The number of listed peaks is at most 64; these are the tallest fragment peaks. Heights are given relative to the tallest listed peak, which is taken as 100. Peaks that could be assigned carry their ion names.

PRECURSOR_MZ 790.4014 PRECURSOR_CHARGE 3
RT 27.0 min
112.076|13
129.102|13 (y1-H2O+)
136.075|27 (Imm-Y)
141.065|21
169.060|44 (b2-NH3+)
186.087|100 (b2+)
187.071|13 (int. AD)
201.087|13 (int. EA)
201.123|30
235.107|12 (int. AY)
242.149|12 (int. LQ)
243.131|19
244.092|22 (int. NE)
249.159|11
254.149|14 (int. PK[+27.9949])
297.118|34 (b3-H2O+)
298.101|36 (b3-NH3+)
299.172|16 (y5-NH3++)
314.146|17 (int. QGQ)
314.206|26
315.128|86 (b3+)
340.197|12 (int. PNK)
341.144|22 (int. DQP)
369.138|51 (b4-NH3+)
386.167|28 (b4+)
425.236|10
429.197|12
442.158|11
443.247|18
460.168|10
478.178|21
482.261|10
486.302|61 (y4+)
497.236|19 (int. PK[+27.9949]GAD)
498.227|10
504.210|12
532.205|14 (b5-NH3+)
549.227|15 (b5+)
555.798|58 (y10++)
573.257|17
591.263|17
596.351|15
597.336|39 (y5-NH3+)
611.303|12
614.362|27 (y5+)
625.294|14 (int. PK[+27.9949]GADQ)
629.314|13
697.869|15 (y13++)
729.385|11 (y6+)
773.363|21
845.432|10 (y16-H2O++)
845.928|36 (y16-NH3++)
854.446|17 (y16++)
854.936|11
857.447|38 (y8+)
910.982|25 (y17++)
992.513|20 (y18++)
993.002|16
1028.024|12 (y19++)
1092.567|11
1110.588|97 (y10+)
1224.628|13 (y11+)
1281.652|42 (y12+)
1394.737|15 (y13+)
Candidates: {"ANEAYLQGQLGNPK[+27.9949]GADQPNKK": "fairly confident"}
Modifications: formylation on K14
Formula: C101H161N31O35
Calculated monoisotopic mass: 2368.1771 Da
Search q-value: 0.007
Precursor neutral mass: 2368.182 Da

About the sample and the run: Cleaved with trypsin. For these measurements the instrument was Q Exactive and fragmentation was done by HCD.